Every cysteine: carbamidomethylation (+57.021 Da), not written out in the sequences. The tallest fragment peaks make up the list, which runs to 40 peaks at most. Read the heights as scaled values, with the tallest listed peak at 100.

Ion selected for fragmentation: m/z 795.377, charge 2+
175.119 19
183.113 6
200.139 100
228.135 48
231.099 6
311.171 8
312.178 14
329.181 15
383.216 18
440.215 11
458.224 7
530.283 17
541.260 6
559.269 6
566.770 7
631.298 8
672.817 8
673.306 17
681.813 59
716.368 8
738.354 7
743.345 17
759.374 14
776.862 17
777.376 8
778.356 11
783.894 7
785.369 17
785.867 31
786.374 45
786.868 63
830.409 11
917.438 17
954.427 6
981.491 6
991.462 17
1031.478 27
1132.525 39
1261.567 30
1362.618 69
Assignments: 175.119 y1 +R | 312.178 y2 +H | 383.216 y3 +A | 530.283 y4 +F | 716.368 y5 +W | 830.409 y6 +N | 917.438 y7 +S | 1031.478 y8 +N | 1132.525 y9 +T | 566.770 y9++ | 1261.567 y10 +E | 631.298 y10++ | 1362.618 y11 +T | 681.813 y11++ | 738.354 y12++ +I | 228.135 b2 +NI | 329.181 b3 +T | 458.224 b4 +E | 559.269 b5 +T | 673.306 b6 +N | 672.817 y11-H2O++ | 311.171 b3-H2O | 440.215 b4-H2O | 541.260 b5-H2O | 200.139 a2 | 786.374 prec-H2O++ | 786.868 prec-NH3++ | 231.099 int TE
Candidate peptides:
1. NITETNSNWFAHR	0.99
Calculated monoisotopic mass: 1588.7383 Da | Intensity explained: 81% | Species: Schizosaccharomyces pombe | Observed mass: 1588.739 Da

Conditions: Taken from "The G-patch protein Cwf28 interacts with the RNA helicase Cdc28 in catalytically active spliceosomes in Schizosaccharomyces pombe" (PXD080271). Organism of origin: Schizosaccharomyces pombe. Recorded for this sample: strain: h- cwf28-TAP::KanMX4; genotype: Cwf28 C-terminally TAP-tagged; material: tandem affinity purification eluate from cells; treatment: bait: Cwf28-TAP; medium: YE + 5S, 32 °C; extract: tandem affinity purification, tryptic digest. For digestion, trypsin was used. The fragmentation method was HCD, and the measurements were made on LTQ Orbitrap Elite.